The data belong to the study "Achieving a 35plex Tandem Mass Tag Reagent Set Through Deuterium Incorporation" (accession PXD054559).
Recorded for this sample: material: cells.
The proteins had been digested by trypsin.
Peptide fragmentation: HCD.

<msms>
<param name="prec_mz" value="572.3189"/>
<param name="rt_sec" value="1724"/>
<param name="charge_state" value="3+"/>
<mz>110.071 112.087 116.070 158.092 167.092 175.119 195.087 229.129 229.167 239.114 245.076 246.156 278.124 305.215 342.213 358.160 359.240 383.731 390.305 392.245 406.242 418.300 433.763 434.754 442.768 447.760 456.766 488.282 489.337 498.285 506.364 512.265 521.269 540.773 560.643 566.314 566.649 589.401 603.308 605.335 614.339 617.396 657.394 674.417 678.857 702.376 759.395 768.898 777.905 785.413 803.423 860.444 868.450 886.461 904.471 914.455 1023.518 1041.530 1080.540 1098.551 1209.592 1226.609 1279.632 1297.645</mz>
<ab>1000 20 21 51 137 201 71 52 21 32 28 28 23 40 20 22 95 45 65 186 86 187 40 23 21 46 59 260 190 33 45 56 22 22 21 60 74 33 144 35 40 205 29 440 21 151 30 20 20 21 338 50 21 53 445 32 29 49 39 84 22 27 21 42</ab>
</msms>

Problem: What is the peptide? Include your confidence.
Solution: [TMTpro]-LAQGHTTVDELAR
ID confidence: almost certain
Runners-up: none in contention

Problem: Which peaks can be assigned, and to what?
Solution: y1 175.119, y2 246.156, y3 359.240, y4 488.282, y5 603.308, y6 702.376, y7 803.423, y8 904.471, y9 1041.530, y9 2+ 521.269, y10 1098.551, y11 1226.609, y12 1297.645, b1 418.300, b2 489.337, b3 617.396, b4 674.417, b5 2+ 406.242, b6 2+ 456.766, b9 2+ 614.339, b10 2+ 678.857, y1-NH3 158.092, y2-NH3 229.129, y3-NH3 342.213, y7-H2O 785.413, y8-H2O 886.461, y9-H2O 1023.518, y9-H2O 2+ 512.265, y10-H2O 1080.540, y10-H2O 2+ 540.773, y11-NH3 1209.592, y12-H2O 1279.632, b4-NH3 657.394, b6-H2O 2+ 447.760, b7-H2O 2+ 498.285, b9-H2O 2+ 605.335, a1 390.305, a3 589.401, p-H2O 3+ 566.314, GH-CO internal 167.092, GH internal 195.087, HT internal 239.114, DE internal 245.076, DEL internal 358.160, imm H 110.071, imm R-NH3 112.087, whole tag 305.215, p-H2O 3+ 13C 566.649

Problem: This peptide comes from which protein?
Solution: Plectin (PLEC, Q15149), residues 2809 to 2821.

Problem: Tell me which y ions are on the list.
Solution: y1, y2, y3, y4, y5, y6, y7, y8, y9, y10, y11 and y12.